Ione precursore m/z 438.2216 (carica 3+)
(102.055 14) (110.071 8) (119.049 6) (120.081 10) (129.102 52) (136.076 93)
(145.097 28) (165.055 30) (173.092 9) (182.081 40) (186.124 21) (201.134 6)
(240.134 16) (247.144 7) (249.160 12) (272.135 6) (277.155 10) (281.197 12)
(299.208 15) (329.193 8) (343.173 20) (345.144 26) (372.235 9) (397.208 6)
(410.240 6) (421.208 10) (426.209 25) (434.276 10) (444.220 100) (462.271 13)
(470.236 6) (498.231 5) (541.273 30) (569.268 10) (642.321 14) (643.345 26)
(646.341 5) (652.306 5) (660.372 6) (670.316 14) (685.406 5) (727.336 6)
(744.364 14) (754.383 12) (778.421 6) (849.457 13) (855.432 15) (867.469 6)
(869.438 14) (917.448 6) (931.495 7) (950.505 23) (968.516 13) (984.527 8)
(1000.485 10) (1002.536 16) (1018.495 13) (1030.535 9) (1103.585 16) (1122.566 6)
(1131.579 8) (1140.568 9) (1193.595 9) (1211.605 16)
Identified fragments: y1 = 182.081, y2 = 345.144, y5 = 643.345, y7 = 869.438, y9 = 1140.568, y10 = 1211.605, b2 = 173.092, b3 = 329.193, b4 = 444.220, b5 = 541.273, b6 = 670.316, b7 = 727.336, b8 = 855.432, b9 = 968.516, b10 = 1131.579, y6-H2O = 754.383, y9-H2O = 1122.566, y10-H2O = 1193.595, b4-H2O = 426.209, b6-H2O = 652.306, b9-H2O = 950.505, a2 = 145.097, a6 = 642.321, a10 = 1103.585, internal GK = 186.124, internal IY-CO = 249.160, internal RD = 272.135, internal IY = 277.155, internal GKI = 299.208, internal ARD = 343.173, internal GKIY = 462.271, internal RDPE = 498.231, imm(E) = 102.055, imm(Y) = 136.076
Candidate peptides:
1) TARDPEGKIYY (0.99)
Modified residues: none; Formula: C59H89N15O19; Bond coverage: 10 of 10; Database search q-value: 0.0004; From protein: Histone-lysine N-methyltransferase SETD2 (SETD2, Q9BYW2); Protein positions: 2397-2407; Taxon: Homo sapiens; Measured neutral mass: 1311.643 Da; Order not shown by the fragments: none

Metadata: Species listed for the study: Homo sapiens and Human immunodeficiency virus 1. The peptides were analyzed without enzymatic digestion. Spectra were acquired on Q Exactive HF.